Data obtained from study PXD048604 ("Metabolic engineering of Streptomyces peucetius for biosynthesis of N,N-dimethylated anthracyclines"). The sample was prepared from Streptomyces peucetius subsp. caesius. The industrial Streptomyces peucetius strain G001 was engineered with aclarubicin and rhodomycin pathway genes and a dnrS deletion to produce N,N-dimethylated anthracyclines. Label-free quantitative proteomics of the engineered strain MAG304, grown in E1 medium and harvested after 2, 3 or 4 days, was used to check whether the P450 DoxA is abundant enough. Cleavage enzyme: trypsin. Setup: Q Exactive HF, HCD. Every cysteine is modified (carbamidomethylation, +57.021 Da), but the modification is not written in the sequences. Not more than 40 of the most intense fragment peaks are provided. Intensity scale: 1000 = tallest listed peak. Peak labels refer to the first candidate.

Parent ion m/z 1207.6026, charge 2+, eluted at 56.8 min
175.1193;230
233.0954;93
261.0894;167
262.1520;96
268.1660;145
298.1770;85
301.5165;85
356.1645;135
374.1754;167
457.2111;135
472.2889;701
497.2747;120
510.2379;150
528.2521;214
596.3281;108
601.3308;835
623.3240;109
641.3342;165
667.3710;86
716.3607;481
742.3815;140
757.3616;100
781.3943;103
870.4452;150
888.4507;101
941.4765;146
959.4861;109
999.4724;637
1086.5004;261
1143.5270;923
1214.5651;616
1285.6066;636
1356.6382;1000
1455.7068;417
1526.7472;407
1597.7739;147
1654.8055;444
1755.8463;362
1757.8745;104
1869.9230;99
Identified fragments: 175.1193 is y1 +R; 262.1520 is y2 +S; 472.2889 is y4 +PI; 601.3308 is y5 +E; 716.3607 is y6 +D; 999.4724 is y9 +PAD; 1086.5004 is y10 +S; 1143.5270 is y11 +G; 1214.5651 is y12 +A; 1285.6066 is y13 +A; 1356.6382 is y14 +A; 1455.7068 is y15 +V; 1526.7472 is y16 +A; 1597.7739 is y17 +A; 1654.8055 is y18 +G; 1755.8463 is y19 +T; 261.0894 is b2 +EM; 374.1754 is b3 +L; 888.4507 is b9; 959.4861 is b10 +A; 356.1645 is b3-H2O; 528.2521 is b5-H2O; 641.3342 is b6-H2O; 742.3815 is b7-H2O; 870.4452 is b9-H2O; 941.4765 is b10-H2O; 233.0954 is a2; 298.1770 is internal-PIS
Top hit: EMLATLTGAAVAAAGSPADDEPISR
ID confidence: 0.99
Lower-ranked matches: none
PTMs: none
Error: +4.6 ppm
Explained intensity: 88%
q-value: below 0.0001
Order taken from the database: E1-M2, A4-L6, P17-D19, P22-I23